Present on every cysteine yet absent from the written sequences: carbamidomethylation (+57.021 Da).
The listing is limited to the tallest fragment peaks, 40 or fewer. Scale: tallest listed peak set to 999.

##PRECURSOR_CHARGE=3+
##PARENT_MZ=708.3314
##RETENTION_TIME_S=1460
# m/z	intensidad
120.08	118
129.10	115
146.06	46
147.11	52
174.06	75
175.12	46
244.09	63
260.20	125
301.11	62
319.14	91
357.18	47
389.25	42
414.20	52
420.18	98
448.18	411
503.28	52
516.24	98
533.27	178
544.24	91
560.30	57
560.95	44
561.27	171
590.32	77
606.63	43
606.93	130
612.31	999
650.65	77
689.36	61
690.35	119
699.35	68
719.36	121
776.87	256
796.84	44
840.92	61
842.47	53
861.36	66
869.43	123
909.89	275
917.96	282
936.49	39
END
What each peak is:
y1 +R	175.12
y9	936.49
y11++ +SR	590.32
y13++ +EE	719.36
y14++ +D	776.87
y15++ +K	840.92
y16++ +G	869.43
y17++ +P	917.96
y17+++	612.31
y18+++ +D	650.65
b1 +(+42.01)-M	174.06
a1	146.06
Leading candidate: (+42.01)-MDPGKDEESRPQPSGPPTR
Confidence in the match: firm
Modified residues: acetylation on the N-terminus
Mass error: -1.2 ppm
Intensity explained: 44%
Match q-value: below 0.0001
Observed mass: 2121.972 Da
Residues the ladder does not order: S9-R10, P11-T18

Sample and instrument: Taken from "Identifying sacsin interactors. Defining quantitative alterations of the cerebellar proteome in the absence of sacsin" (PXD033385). The study's record names Homo sapiens and Mus musculus. Sample conditions: strain: C57BL/6; material: cerebellum; genotype: wild type; extract: whole tissue lysate (8 M urea); method: Orbitrap Exploris 480. Enzyme used for proteolysis: trypsin. The fragmentation method was HCD.